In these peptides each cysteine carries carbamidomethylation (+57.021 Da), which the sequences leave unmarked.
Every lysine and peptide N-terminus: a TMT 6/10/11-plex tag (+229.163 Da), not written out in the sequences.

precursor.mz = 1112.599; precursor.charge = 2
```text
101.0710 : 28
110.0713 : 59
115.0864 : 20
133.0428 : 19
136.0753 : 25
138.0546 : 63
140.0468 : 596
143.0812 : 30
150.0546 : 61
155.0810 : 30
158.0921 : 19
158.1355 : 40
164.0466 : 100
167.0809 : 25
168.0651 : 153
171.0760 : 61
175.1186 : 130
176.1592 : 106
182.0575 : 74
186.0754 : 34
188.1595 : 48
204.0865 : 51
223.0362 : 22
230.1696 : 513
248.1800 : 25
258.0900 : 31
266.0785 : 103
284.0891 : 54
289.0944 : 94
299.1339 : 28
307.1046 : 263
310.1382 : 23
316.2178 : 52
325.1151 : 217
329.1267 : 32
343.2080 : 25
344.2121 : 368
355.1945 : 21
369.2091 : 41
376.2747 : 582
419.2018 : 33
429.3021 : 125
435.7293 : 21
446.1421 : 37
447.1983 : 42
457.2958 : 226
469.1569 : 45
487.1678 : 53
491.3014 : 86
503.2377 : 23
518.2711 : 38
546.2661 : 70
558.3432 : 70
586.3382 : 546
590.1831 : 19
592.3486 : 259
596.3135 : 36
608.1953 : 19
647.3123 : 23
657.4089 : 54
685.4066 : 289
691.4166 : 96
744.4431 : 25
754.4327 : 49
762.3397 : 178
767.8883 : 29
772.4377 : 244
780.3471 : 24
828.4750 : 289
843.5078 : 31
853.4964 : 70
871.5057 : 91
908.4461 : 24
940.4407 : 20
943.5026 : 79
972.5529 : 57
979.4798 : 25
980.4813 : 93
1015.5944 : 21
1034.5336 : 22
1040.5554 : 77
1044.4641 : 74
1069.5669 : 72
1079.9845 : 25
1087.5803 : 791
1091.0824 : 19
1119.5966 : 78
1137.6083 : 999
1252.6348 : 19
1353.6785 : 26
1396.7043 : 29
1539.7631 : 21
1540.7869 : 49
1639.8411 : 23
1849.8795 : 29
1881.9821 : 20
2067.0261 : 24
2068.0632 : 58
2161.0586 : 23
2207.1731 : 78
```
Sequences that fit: {"NIEVSVTDPPDHVTDK": 0.99}
PTMs: only the fixed ones
Calculated monoisotopic mass: 2223.1789 Da
Matched intensity: 63%
Protein match: VWFA domain-containing protein (NEMVEDRAFT_v1g207953, A7S7E3)
Protein positions: 4774-4789
Organism: Nematostella vectensis
Precursor neutral mass: 2223.183 Da
Peak assignments:
imm H	110.07
tag ion	230.17
int DPP	310.14
a1	316.22
b1	344.21
y1	376.27
a2	429.30
int PPDH	447.20
b2	457.30
y2	491.30
int PPDHV	546.27
a3	558.34
b3	586.34
y3	592.35
int PPDHVT	647.31
a4	657.41
b4	685.41
y4	691.42
a5	744.44
b5-H2O	754.43
b5	772.44
y5	828.48
a6	843.51
b6-H2O	853.50
b6	871.51
y6	943.50
b7	972.55
y7	1040.56
b8-H2O	1069.57
b8	1087.58
y8-H2O	1119.60
y8	1137.61
y9	1252.63
y10	1353.68
b11	1396.70

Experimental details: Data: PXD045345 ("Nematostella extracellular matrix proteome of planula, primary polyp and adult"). Taxon: Nematostella vectensis. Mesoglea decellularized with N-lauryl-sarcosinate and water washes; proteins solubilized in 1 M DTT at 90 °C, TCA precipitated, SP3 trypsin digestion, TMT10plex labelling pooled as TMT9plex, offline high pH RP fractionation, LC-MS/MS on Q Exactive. Conditions of this sample: material: decellularized mesoglea (extracellular matrix). Digestion of the proteins employed trypsin. The measurements were made on Q Exactive.